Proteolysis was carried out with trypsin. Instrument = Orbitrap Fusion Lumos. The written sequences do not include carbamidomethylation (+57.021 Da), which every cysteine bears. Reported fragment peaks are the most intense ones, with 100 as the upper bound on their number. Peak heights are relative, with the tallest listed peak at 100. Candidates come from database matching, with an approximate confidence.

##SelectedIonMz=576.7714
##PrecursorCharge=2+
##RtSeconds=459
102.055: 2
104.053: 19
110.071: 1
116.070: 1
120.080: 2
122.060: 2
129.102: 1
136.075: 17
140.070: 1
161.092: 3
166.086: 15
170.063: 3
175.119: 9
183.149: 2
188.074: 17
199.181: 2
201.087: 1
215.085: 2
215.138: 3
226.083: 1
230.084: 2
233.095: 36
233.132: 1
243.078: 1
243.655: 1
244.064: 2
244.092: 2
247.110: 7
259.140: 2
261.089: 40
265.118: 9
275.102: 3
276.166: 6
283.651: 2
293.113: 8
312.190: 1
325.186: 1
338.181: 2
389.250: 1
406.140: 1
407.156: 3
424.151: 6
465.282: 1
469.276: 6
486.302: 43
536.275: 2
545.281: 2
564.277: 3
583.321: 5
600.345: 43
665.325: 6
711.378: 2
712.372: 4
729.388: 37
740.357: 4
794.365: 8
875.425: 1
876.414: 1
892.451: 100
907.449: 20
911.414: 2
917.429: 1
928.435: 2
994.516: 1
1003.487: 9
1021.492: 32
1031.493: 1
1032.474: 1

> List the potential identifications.
MEYENPITR
Certainty: 0.99

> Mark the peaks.
imm(E) at 102.06, imm(M) at 104.05, imm(Y) at 136.08, y1 at 175.12, int IT at 215.14, int EN-H2O at 226.08, a2 at 233.10, b2-H2O at 243.08, y4 2+ at 243.66, int EN at 244.09, y2-NH3 at 259.14, b2 at 261.09, int EY-CO at 265.12, int EY-H2O at 275.10, y2 at 276.17, int EY at 293.11, int PIT at 312.19, int NPI at 325.19, y3 at 389.25, b3-H2O at 406.14, int YEN at 407.16, b3 at 424.15, y4-NH3 at 469.28, y4 at 486.30, y5-NH3 at 583.32, y5 at 600.35, y6-H2O at 711.38, y6 at 729.39, y7-NH3 at 875.43, y7 at 892.45, y8-H2O at 1003.49, y8 at 1021.49
Probably mixed in: VM(ox)LETPEYR, charge 2, m/z 577.28; its peaks: b2 at 247.11, y2 at 338.18, y4 at 564.28, y5 at 665.33, y6 at 794.37, y7 at 907.45